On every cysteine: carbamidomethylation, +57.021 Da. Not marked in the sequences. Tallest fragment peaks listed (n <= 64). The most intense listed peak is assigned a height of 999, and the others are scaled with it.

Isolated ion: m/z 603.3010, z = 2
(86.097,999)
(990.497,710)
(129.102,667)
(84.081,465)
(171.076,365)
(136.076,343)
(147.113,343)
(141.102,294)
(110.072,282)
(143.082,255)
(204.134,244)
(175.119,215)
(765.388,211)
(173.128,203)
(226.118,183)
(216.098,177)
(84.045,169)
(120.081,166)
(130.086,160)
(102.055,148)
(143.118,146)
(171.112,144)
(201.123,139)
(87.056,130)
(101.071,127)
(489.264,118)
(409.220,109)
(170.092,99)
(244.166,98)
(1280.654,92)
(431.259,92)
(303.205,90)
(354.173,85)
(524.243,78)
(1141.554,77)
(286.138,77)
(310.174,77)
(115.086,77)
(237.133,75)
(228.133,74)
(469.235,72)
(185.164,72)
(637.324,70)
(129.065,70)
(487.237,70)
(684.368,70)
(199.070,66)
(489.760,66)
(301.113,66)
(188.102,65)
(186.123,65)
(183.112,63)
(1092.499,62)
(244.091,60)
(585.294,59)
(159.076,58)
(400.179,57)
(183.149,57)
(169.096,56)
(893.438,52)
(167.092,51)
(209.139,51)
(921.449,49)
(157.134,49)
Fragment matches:
- immonium E-H2O, 84.045
- immonium K-NH3, 84.081
- immonium L/I, 86.097
- immonium N, 87.056
- immonium E, 102.055
- y1-H2O+, 129.102
- y1-NH3+, 130.086
- a2+, 143.118
- y1+, 147.113
- b2+, 171.112
- y2-NH3+, 201.123
- b4-H2O+, 354.173
- y9+, 921.449
- y11+, 1092.499
Leading candidate: LGNSTDALESAK
Confidence: 90%
Lower-ranked matches: none found
Mods: none
Precursor error: -5.1 ppm
Matched intensity: 37%
Precursor neutral mass: 1204.587 Da
Order taken from the database: S4-A11

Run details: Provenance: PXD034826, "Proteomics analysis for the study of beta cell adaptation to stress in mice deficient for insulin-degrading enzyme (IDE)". Sample: Mus musculus. Islets (~100 per mouse) lysed in RIPA, ethanol-precipitated, reduced/alkylated (TCEP/CAA), trypsin digested; nanoLC on 50 cm C18 column, 180 min gradient, Q Exactive Plus, top-10 data-dependent HCD, triplicate injections. Conditions of this sample: strain: NOD; material: pancreatic islets. Proteins were cut into peptides with trypsin. Fragments with a clear isotope pattern were recalculated as singly charged ions.